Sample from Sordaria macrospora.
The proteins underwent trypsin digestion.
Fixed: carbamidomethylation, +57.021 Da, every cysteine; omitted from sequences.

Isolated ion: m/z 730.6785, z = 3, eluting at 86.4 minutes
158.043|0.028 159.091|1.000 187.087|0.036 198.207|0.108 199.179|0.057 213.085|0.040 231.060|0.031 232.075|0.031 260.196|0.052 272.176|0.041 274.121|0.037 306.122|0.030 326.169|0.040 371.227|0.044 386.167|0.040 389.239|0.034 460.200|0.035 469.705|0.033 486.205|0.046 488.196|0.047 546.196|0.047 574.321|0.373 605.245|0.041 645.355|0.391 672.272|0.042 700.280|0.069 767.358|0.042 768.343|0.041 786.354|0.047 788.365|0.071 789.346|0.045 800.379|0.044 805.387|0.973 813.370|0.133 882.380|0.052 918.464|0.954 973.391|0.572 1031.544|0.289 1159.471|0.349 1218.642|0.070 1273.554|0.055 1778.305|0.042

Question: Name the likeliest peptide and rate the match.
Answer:
* DDEKPDICWLLCAGQELK, high

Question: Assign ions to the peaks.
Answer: 159.091 = immonium W, 805.387 = y7, 918.464 = y8, 973.391 = b8, 645.355 = y6, 574.321 = y5, 1159.471 = b9, 1031.544 = y9, 813.370 = b7, 788.365 = y7-17, 700.280 = b6, 260.196 = y2, 488.196 = b4, 371.227 = y3-18, 213.085 = int. PD, 326.169 = int. PDI, 386.167 = int. AGQE, 274.121 = int. IC, 460.200 = a4, 389.239 = y3, 231.060 = b2, 232.075 = int. CA